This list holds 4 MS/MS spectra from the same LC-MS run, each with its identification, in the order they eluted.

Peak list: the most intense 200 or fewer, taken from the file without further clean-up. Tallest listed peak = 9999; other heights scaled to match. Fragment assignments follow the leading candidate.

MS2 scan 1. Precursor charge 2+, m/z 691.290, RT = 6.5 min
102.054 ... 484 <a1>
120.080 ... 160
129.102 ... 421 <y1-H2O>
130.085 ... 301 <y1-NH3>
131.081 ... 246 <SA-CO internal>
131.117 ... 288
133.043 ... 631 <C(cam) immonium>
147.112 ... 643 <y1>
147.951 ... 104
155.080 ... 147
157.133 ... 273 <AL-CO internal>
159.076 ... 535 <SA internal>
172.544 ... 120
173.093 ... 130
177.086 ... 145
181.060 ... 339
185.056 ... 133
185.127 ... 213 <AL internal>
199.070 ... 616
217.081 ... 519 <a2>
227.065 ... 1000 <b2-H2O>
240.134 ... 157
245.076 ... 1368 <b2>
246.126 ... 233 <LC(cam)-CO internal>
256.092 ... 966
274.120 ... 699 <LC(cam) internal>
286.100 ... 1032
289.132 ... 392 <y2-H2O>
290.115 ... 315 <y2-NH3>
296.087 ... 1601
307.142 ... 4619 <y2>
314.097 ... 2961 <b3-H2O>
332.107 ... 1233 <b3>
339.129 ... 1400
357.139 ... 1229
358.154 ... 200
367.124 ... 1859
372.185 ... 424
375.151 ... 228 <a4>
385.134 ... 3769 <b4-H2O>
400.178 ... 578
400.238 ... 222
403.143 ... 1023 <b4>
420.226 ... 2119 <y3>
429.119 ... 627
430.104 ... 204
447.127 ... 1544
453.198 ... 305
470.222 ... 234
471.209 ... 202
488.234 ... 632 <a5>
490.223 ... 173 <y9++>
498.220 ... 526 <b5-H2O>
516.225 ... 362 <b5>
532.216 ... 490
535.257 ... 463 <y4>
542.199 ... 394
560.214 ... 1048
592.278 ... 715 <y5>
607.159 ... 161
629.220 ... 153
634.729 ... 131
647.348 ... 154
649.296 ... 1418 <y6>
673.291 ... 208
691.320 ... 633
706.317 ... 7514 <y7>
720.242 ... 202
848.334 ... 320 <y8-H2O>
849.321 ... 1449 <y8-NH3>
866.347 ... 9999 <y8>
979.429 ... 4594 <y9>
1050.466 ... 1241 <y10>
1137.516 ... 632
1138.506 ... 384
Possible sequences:
- EDSALC(cam)GGGDIC(cam)K | confident
Modified residues: carbamidomethylation on C6 and carbamidomethylation on C12
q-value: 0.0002
Measured neutral mass: 1380.565 Da

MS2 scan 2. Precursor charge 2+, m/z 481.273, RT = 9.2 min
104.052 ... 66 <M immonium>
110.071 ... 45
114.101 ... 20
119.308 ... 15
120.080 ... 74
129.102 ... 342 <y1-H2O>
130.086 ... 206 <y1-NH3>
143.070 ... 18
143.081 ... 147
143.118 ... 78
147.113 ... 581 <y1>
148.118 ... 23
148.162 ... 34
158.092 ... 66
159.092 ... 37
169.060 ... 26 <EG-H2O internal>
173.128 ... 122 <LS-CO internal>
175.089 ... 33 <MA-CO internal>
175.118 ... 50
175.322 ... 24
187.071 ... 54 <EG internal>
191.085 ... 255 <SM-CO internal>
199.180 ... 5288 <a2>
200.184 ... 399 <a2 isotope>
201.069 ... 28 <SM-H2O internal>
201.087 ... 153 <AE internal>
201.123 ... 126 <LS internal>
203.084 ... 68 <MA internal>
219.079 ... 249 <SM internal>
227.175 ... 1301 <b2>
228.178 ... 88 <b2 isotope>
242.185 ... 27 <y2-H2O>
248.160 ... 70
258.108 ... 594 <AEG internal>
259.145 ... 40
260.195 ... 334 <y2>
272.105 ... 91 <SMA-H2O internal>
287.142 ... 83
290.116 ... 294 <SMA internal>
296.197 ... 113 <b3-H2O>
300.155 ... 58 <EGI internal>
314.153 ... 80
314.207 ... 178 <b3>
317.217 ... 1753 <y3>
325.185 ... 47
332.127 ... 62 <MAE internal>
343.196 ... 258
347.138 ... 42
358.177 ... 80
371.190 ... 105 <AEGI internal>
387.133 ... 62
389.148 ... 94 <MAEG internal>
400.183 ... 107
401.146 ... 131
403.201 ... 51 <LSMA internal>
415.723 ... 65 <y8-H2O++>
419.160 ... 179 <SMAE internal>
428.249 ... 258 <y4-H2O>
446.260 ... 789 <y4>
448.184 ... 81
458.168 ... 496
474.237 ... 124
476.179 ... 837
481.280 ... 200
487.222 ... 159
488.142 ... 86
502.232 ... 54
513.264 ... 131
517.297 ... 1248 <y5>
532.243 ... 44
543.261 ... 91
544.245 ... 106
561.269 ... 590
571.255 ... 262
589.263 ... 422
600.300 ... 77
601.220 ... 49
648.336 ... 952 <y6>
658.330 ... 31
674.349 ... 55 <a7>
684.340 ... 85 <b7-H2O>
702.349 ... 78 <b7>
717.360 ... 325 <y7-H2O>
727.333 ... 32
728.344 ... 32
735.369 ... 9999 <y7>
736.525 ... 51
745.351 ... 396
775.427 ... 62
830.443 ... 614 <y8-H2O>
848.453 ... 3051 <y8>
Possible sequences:
- ILSMAEGIK | confident
Modified residues: none
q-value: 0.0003
Measured neutral mass: 960.531 Da

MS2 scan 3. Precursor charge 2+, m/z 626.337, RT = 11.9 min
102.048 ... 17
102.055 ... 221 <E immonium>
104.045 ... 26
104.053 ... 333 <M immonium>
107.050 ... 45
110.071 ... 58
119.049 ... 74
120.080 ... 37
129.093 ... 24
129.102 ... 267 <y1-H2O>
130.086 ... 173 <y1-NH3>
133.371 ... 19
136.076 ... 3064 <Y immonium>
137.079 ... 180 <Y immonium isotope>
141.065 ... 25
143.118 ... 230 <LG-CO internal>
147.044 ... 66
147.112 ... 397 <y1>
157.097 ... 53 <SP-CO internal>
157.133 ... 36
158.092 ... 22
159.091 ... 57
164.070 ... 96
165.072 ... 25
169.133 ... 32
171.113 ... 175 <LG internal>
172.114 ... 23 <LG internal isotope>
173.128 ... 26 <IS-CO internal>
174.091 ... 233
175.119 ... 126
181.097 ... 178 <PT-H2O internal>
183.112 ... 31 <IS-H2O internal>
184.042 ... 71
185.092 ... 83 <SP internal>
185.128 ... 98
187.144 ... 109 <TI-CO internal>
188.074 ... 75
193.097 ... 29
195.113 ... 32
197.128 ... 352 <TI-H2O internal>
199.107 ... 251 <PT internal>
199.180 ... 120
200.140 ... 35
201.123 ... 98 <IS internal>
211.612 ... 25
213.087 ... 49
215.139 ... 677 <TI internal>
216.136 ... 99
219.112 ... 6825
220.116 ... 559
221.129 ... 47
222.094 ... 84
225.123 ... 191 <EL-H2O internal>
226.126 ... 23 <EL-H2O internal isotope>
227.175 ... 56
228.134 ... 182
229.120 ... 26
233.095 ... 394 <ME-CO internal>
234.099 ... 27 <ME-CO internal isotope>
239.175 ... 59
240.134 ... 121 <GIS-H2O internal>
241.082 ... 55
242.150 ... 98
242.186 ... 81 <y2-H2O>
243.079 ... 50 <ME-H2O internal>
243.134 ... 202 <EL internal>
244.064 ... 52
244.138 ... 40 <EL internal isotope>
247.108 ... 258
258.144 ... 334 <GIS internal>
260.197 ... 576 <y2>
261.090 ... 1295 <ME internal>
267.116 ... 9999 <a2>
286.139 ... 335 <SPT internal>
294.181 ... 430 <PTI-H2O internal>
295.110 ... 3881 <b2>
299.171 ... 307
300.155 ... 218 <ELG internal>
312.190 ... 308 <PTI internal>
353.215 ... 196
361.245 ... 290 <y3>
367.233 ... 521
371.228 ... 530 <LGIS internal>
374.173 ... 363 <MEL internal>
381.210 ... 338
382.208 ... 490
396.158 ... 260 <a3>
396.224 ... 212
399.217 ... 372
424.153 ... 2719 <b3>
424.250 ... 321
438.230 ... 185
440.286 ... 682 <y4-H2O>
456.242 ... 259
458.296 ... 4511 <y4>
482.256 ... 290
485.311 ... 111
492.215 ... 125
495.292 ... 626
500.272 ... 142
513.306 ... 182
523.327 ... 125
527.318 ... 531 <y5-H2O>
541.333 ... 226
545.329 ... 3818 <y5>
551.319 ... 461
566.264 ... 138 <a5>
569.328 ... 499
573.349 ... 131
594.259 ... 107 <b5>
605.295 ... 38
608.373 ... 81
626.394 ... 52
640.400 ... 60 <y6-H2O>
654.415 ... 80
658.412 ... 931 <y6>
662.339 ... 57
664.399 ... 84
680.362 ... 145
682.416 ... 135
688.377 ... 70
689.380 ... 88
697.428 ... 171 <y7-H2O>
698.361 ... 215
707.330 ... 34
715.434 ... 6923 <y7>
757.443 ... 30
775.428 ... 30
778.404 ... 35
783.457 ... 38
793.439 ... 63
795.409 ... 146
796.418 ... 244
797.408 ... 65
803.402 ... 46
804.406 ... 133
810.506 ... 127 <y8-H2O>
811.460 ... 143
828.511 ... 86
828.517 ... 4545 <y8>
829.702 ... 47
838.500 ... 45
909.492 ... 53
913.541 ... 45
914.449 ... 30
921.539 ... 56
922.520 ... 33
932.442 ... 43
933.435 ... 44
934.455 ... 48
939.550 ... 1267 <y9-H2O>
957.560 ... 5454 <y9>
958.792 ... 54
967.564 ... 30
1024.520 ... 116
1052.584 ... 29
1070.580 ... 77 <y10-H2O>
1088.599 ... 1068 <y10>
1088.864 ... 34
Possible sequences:
- YMELGISPTIK | confident
Modified residues: none
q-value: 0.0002
Measured neutral mass: 1250.659 Da

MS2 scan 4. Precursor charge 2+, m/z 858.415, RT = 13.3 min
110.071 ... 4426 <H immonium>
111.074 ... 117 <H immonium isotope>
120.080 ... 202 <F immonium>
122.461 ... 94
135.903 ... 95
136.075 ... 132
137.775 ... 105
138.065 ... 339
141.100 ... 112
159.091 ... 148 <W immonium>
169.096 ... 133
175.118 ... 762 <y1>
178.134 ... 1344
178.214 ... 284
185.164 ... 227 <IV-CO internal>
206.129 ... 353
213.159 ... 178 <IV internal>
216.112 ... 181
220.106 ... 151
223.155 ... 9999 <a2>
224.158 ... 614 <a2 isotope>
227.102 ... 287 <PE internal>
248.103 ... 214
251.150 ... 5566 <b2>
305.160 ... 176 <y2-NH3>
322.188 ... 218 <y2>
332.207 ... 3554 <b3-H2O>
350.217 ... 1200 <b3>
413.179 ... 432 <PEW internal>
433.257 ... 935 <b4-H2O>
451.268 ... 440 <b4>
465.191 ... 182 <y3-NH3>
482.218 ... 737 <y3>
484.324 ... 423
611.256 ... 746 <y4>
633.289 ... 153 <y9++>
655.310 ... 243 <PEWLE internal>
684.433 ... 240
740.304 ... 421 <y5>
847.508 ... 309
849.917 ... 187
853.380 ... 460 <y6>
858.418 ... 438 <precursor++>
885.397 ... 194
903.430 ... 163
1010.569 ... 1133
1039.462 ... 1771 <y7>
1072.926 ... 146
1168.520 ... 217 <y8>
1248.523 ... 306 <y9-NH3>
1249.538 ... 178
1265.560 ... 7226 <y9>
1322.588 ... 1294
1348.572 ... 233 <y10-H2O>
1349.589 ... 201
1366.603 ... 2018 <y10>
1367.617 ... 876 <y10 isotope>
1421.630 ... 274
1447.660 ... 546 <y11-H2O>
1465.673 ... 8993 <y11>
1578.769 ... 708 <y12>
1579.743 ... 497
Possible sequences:
- HIVTPEWLEEC(cam)FR | confident
Modified residues: carbamidomethylation on C11
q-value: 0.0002
Measured neutral mass: 1714.815 Da

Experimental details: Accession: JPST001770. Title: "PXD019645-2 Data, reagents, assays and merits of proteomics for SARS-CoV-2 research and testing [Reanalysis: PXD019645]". The study provides deep-scale proteomes of cell lines used in SARS-CoV-2 research (Calu-3, Caco-2, ACE2-transfected A549 and Vero E6) and follows proteome changes in Vero E6 cells on viral infection. It also builds spectral libraries for DIA and PRM assays of SARS-CoV-2 proteins. Digestion of the proteins employed trypsin. Analysis was carried out on Orbitrap Fusion Lumos.